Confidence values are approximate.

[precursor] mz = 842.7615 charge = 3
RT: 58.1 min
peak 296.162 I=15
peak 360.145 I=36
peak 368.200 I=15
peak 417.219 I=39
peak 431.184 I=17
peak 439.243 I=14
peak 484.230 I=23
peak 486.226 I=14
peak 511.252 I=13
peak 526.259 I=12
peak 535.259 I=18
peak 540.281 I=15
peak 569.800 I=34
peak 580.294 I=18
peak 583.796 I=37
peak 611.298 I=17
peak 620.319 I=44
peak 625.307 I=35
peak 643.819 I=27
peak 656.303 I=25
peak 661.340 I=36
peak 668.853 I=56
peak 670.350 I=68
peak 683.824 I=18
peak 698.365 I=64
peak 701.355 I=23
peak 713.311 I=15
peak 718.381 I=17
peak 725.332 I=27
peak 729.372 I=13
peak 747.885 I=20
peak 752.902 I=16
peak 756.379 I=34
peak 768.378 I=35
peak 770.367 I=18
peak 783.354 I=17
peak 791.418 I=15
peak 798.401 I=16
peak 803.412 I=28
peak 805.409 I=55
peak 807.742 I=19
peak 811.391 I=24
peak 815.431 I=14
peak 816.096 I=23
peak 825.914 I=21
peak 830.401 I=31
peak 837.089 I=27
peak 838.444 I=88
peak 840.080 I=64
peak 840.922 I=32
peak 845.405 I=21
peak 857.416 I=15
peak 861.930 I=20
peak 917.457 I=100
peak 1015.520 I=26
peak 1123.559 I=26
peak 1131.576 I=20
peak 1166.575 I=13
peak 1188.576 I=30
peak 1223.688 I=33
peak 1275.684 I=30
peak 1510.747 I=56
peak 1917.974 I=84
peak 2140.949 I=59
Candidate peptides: {"FIYSHYKQATVGDVNTERPGML": "probable, 90%"}
Calculated mass: 2525.2373 Da
Intensity explained: 30%
Cleavages seen: 10 of 21
Protein: Acyl-CoA-binding protein (Cadr_000006694, A0A5N4E7I5)
Protein positions: 27-48
Species: Camelus dromedarius
Observed mass: 2525.263 Da
What each peak is: 417.22 -> y_4, 511.25 -> b_4, 569.80 -> b_9^2, 620.32 -> b_10^2, 661.34 -> b_11-NH3^2, 698.37 -> b_12^2, 803.41 -> y_7, 805.41 -> b_14^2, 811.39 -> b_6, 837.09 -> precursor-NH3^3, 917.46 -> y_8, 1123.56 -> b_20-H2O^2, 1188.58 -> y_11, 1510.75 -> b_13

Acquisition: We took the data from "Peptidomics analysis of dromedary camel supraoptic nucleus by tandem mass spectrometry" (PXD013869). The specimen is from Camelus dromedarius. Experimental condition: run type: fraction series; material: supraoptic nucleus; setting: winter; extract: aqueous 2,5-dihydroxybenzoic acid extract, C18 HPLC fraction. The peptides were analyzed without enzymatic digestion. Spectra were acquired on impact HD.